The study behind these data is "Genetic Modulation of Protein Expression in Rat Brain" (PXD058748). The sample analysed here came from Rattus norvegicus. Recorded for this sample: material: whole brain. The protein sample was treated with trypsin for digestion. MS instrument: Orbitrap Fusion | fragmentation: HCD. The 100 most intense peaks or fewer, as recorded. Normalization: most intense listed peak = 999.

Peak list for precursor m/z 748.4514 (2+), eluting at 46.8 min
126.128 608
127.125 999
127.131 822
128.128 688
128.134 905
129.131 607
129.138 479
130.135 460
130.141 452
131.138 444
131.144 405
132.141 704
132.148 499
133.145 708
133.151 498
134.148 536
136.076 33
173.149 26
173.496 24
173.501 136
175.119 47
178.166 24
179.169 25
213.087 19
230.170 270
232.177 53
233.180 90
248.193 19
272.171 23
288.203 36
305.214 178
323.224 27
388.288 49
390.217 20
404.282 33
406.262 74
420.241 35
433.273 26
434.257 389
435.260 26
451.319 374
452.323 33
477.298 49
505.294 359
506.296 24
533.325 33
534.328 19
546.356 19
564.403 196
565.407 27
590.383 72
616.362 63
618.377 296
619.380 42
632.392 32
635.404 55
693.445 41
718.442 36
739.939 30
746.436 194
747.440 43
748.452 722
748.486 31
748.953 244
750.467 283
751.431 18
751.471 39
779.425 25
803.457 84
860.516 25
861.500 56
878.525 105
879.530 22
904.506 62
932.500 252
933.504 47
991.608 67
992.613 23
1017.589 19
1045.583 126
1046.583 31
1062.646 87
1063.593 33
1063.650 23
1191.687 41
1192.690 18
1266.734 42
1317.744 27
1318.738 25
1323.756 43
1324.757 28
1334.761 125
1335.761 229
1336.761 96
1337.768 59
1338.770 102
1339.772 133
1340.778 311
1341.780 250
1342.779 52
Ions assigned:
126.128: reporter ion
127.125: reporter ion
127.131: reporter ion
128.128: reporter ion
128.134: reporter ion
129.131: reporter ion
129.138: reporter ion
130.135: reporter ion
130.141: reporter ion
131.138: reporter ion
131.144: reporter ion
132.141: reporter ion
132.148: reporter ion
133.145: reporter ion
133.151: reporter ion
134.148: reporter ion
305.214: cleaved tag
406.262: a1
434.257: b1
435.260: b1 13C
451.319: y1
452.323: y1 13C
477.298: a2
505.294: b2
506.296: b2 13C
564.403: y2
565.407: y2 13C
590.383: a3
618.377: b3
619.380: b3 13C
718.442: a4
739.939: parent-NH3^2
746.436: b4
747.440: b4 13C
748.452: parent^2
748.953: parent^2 13C
750.467: y4
751.471: y4 13C
860.516: y5-H2O
861.500: y5-NH3
878.525: y5
879.530: y5 13C
904.506: a6
932.500: b6
933.504: b6 13C
991.608: y6
992.613: y6 13C
1017.589: a7
1045.583: b7
1046.583: b7 13C
1062.646: y7
1063.650: y7 13C
Top candidate: [TMTpro]-EAIQDALK[TMTpro], moderate, 65% / [TMTpro]-EIAQDALK[TMTpro], very low, 10%